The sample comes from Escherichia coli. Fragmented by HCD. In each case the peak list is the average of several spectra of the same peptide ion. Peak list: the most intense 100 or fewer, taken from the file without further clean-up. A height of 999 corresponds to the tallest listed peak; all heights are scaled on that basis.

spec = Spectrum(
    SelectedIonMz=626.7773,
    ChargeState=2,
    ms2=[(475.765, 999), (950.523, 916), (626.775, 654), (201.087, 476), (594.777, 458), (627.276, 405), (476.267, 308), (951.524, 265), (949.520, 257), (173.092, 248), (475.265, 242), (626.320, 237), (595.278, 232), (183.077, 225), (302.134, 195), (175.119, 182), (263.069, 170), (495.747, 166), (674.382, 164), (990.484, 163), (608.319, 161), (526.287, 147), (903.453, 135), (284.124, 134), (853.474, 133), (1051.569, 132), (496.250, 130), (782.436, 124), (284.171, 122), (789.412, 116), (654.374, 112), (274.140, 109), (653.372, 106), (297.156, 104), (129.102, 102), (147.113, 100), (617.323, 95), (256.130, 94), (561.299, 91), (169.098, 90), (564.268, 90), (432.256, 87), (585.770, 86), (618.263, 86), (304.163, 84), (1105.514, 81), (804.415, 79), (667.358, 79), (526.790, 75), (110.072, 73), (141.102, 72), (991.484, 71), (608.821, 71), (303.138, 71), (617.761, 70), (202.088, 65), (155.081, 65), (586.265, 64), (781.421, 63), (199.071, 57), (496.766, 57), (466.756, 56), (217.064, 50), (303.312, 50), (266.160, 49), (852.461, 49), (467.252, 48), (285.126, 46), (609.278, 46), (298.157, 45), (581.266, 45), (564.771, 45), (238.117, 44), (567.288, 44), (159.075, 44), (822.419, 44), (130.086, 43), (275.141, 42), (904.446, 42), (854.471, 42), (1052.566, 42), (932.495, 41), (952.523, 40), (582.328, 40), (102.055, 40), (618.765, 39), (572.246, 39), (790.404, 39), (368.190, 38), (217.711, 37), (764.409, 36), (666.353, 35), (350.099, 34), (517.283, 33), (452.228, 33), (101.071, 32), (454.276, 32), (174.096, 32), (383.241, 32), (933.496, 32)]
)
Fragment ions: 102.055 [Imm-E]; 175.119 [y1]; 199.071 [b2-64]; 263.069 [b2]; 304.163 [y2]; 350.099 [b3]; 432.256 [y3]; 452.228 [y7^2]; 495.747 [y8^2]; 496.250 [y8^2 13C]; 561.299 [y4]; 594.777 [prec-64^2]; 595.278 [prec-64^2 13C]; 618.263 [prec-17^2]; 618.765 [prec-17^2 13C]; 626.775 [prec^2]; 627.276 [prec^2 13C]; 674.382 [y5]; 789.412 [y6]; 790.404 [y6 13C]; 903.453 [y7]; 904.446 [y7 13C]; 990.484 [y8]; 991.484 [y8 13C]; 1105.514 [y9]
Peptide matches:
#1 M(ox)DSNDLEKER, probability 0.99
Formula: C48H81N15O22S
Monoisotopic mass: 1251.5401 Da
Source protein: Large ribosomal subunit assembly factor BipA (bipA, P0DTT0)
Location: 43-52
Order not shown by the fragments: none